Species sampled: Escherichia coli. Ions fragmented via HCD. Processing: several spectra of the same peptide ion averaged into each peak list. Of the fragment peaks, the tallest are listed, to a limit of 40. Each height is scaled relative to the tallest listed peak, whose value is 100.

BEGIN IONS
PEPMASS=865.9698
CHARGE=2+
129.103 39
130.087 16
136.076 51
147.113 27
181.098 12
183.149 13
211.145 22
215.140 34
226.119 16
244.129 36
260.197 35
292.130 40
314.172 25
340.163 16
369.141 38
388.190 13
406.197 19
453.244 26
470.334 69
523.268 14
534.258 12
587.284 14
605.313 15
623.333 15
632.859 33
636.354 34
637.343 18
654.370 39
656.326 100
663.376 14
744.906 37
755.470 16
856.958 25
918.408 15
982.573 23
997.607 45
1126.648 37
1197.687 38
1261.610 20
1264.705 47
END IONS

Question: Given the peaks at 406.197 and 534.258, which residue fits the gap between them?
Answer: The separation is 128.061, consistent with glutamine (Q) at residue mass 128.059.

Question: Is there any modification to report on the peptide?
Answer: No modification to report.

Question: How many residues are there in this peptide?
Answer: Number of residues: 16.

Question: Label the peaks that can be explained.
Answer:
| m/z | ion |
|---|---|
| 470.334 | y4 |
| 136.076 | imm(Y) |
| 997.607 | y10 |
| 292.130 | int YQ |
| 654.370 | y13-H2O++ |
| 129.103 | y1-H2O |
| 1197.687 | y12 |
| 1126.648 | y11 |
| 744.906 | y14++ |
| 260.197 | y2 |
| 215.140 | a2 |
| 147.113 | y1 |
| 211.145 | int PL |
| 1261.610 | b12 |
| 406.197 | b3 |
| 755.470 | y7 |
| 130.087 | y1-NH3 |
| 587.284 | b5-H2O |
| 663.376 | y13++ |
| 388.190 | b3-H2O |
| 183.149 | int PL-CO |
| 534.258 | b4 |

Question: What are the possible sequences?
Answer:
1. ELYQAEGGKGVEPLIK [99%]

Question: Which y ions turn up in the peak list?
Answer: y1, y2, y4, y7, y10, y11, y12, y13 and y14.

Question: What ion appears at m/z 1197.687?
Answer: For m/z 1197.687, the assignment is y12: the last 12 residues (AEGGKGVEPLIK), charge 1+.

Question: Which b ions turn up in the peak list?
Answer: b3, b4 and b12.